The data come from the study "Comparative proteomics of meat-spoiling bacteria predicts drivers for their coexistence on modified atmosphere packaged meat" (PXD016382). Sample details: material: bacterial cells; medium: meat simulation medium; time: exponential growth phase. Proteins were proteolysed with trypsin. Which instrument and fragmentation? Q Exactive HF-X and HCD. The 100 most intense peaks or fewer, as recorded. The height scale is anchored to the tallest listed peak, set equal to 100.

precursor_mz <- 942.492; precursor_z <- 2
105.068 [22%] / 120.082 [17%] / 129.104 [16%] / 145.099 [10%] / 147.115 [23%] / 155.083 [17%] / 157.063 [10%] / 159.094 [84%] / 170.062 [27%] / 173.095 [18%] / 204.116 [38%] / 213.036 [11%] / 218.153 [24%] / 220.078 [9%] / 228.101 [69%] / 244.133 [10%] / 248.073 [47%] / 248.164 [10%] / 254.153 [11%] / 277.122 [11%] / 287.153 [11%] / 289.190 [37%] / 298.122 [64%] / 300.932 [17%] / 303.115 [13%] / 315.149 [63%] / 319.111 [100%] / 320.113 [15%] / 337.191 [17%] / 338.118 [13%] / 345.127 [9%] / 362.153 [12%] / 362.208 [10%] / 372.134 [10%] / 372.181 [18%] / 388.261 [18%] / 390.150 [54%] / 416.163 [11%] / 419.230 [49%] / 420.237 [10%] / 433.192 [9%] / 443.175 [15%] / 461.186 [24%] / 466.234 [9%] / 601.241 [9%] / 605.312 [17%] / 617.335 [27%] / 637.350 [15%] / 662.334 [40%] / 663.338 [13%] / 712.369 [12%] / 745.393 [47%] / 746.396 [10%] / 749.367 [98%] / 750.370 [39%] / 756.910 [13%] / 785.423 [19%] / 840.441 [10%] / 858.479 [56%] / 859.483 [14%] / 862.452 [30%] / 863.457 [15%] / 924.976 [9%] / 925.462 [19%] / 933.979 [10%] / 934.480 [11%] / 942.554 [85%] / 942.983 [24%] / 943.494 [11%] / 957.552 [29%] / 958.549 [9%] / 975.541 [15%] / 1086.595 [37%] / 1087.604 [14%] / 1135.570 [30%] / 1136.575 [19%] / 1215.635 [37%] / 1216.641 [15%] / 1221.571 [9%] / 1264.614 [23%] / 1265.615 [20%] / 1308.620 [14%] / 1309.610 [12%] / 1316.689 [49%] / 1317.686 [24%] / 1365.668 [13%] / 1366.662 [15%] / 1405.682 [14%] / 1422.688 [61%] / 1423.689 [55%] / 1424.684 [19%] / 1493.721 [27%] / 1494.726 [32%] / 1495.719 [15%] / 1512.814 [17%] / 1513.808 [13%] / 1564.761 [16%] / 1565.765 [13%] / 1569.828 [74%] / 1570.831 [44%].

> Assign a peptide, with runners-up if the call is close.
1) WQGPVTEEAIQNDVVAK (confidence 0.99)

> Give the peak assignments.
129.10,y(1)-H2O
147.12,y(1)
159.09,imm. W
218.15,y(2)
254.15,internal-GPV
287.15,a(2)
298.12,b(2)-NH3
315.15,b(2)
756.91,y(14)++
785.42,y(15)++
840.44,y(16)-H2O++
957.55,y(9)
958.55,y(9) isotope
1086.60,y(10)
1087.60,y(10) isotope
1215.64,y(11)
1216.64,y(11) isotope
1316.69,y(12)
1317.69,y(12) isotope
1512.81,y(14)
1513.81,y(14) isotope
1569.83,y(15)
1570.83,y(15) isotope

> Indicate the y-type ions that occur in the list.
y1, y2, y9, y10, y11, y12, y14 and y15.